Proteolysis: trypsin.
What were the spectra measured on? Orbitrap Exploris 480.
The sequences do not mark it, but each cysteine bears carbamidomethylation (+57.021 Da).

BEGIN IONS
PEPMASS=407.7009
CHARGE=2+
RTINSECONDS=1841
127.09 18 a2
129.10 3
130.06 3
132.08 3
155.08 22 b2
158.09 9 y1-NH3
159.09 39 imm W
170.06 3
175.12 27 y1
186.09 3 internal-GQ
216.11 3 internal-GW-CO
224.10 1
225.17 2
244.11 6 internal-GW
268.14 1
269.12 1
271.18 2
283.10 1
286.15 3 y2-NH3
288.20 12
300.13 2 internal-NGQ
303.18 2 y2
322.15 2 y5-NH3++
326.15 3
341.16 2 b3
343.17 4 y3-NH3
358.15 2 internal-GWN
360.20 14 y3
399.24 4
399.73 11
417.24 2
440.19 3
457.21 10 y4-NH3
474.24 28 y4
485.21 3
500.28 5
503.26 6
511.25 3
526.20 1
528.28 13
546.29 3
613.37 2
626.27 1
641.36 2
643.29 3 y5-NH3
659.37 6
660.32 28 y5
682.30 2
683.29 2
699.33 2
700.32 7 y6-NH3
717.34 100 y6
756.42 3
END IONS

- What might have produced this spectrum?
  PGWNGQR
ID confidence: 0.99
Other possibilities: none

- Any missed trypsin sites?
  Count: 0.

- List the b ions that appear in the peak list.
  b2 and b3.